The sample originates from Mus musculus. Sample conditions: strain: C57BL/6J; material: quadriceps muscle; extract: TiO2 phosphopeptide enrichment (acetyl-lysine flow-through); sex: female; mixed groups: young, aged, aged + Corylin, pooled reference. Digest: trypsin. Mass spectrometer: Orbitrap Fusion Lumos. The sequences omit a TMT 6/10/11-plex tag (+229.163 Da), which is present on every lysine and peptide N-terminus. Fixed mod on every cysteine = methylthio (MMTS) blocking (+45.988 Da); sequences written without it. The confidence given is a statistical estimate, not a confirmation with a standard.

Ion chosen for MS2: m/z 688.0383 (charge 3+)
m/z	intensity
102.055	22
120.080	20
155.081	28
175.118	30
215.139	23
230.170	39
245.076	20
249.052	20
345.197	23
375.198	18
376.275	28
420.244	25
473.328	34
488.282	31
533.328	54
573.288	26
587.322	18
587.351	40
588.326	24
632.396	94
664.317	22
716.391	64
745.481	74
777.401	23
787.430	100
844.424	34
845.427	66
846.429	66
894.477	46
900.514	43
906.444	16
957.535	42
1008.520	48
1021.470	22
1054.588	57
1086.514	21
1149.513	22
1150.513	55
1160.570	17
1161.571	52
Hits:
1. W[Trp->Kynurenin]LVLCNPGLAEVIAER | highly likely, 90%
Molecular formula: C89[13C]4H153N22[15N]O25S2
Theoretical neutral mass: 2061.0954 Da
Share of listed intensity explained: 57%
Cleavages seen: 14 of 15
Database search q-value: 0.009
Protein: Glycogen phosphorylase, muscle form (Pygm, Q9WUB3)
Protein positions: 492-507
Organism: Mus musculus
Order taken from the database: A14-E15
Fragment ions: 102.055 -> imm. E, 155.081 -> internal PG, 175.118 -> y(1), 230.170 -> tag ion, 375.198 -> y(3), 420.244 -> b(1), 488.282 -> y(4), 533.328 -> b(2), 587.351 -> y(5), 632.396 -> b(3), 716.391 -> y(6), 745.481 -> b(4), 787.430 -> y(7), 894.477 -> b(5), 900.514 -> y(8), 957.535 -> y(9), 1008.520 -> b(6), 1054.588 -> y(10)